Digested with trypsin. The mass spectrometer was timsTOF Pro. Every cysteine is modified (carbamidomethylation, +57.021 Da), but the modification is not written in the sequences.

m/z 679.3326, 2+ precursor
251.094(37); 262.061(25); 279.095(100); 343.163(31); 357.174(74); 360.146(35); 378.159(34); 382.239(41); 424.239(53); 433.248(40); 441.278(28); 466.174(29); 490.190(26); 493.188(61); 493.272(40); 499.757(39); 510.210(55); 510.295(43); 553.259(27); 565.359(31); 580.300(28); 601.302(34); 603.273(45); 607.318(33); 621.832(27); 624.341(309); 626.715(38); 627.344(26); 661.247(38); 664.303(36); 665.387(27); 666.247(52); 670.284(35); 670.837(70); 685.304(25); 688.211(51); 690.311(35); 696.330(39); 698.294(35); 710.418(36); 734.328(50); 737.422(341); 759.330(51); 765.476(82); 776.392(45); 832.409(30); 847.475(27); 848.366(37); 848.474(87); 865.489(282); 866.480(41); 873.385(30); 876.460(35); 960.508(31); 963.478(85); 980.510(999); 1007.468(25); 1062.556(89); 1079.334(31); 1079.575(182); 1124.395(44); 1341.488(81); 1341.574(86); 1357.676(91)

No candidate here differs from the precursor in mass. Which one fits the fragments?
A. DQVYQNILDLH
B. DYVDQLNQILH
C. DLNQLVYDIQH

Option B. For the b and y ions, the match counts are 2 for A, 14 for B and 2 for C.

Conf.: 0.99
Peaks accounted for: 980.51 (y(8)), 737.42 (y(6)), 624.34 (y(5)), 865.49 (y(7)), 1079.58 (y(9)), 279.10 (b(2)), 1062.56 (y(9)-NH3), 848.47 (y(7)-NH3), 963.48 (y(8)-NH3), 357.17 (internal DQL), 670.84 (parent-NH3++), 493.19 (b(4)), 734.33 (b(6)), 510.30 (y(4)), 382.24 (y(3)), 433.25 (y(7)++), 493.27 (y(4)-NH3), 848.37 (b(7)), 360.15 (b(3)-H2O), 378.16 (b(3)), 607.32 (y(5)-NH3), 621.83 (y(10)++)